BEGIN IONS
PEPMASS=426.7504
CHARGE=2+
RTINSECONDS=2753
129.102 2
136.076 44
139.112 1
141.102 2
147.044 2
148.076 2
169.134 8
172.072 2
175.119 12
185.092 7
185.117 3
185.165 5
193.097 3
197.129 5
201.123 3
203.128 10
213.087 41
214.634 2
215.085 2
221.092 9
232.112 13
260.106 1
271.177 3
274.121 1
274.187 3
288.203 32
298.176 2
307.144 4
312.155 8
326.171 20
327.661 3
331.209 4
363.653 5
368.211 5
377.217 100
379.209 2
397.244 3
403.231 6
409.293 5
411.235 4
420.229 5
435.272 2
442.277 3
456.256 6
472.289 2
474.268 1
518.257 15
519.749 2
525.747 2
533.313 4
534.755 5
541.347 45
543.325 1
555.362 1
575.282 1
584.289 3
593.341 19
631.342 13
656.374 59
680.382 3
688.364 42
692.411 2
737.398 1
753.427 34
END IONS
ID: VPDLPGVR - 0.99
Modified residues: none
Elemental formula: C38H65N11O11
Calculated monoisotopic mass: 851.4865 Da
Share of listed intensity explained: 55%
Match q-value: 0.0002
Protein: Small ribosomal subunit protein uS12 (rpsL, Q3ZZM8)
Protein positions: 101-108
Taxon: Dehalococcoides mccartyi
Observed mass: 851.486 Da
Order not fixed by the main ion series: none
Annotated peaks:
y7++	377.217
y6	656.374
y5	541.347
internal-PD	213.087
y7	753.427
internal-PDL	326.171
y1	175.119
a2	169.134
b3	312.155
internal-PD-CO	185.092
b2	197.129
y7-H2O++	368.211
y4-NH3	411.235
y3	331.209
y5++	271.177
y2	274.187
y4++	214.634
Probable second peptide in the scan: YGIDDIR, 2+, precursor 426.22. Ions: b2 221.092, y2 288.203, y3 403.231, y4 518.257, y5 631.342, y6 688.364

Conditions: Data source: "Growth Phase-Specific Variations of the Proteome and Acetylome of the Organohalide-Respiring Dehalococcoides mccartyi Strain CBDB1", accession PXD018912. The material is from Dehalococcoides mccartyi CBDB1. Recorded for this sample: strain: CBDB1; material: cells; medium: carbonate-buffered synthetic medium with acetate, hydrogen and 1,2,3-trichlorobenzene. Protease for the digest: trypsin.